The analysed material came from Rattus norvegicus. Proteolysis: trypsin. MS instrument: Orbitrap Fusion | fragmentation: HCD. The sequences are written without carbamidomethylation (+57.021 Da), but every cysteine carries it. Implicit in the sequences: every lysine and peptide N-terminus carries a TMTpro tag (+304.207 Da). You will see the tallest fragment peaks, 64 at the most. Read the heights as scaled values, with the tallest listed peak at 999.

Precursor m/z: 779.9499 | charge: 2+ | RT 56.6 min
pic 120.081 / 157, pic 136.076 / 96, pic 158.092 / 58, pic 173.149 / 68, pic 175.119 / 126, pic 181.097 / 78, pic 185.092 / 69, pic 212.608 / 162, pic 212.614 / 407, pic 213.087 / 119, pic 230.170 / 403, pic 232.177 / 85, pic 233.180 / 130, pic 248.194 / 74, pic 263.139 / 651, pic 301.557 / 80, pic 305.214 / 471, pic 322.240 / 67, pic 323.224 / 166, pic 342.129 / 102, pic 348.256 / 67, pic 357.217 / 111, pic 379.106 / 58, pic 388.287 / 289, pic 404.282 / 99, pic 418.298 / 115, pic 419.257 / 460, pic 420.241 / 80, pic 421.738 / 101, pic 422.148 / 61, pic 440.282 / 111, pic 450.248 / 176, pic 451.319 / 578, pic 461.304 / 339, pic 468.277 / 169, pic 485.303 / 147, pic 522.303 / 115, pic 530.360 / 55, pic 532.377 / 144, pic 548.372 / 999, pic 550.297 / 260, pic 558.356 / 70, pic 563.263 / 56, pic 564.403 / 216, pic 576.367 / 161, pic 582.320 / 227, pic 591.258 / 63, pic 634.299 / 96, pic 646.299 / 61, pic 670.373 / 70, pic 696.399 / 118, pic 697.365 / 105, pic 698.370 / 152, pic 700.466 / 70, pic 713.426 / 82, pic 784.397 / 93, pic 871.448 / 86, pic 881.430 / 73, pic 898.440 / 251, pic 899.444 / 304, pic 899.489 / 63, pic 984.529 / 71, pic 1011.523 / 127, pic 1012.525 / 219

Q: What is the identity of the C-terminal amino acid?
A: Lysine [K].

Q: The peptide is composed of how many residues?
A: A total of 8 residues.

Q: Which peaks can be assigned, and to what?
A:
- 120.08: imm. F
- 305.21: cleaved tag
- 419.26: b1
- 451.32: y1
- 522.30: a2
- 530.36: y2-H2O
- 548.37: y2
- 550.30: b2
- 697.37: b3
- 784.40: b4
- 898.44: b5
- 1011.52: b6

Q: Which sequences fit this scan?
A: NMFSNLPK
Assignment confidence: very high
Close rivals: nothing close

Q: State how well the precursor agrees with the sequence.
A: The calculated m/z comes out at 779.9490, for an error of +1.2 ppm.

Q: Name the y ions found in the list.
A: y1 and y2.

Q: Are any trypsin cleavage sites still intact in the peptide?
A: Missed cleavages: none.

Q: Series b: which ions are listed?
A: b1, b2, b3, b4, b5 and b6.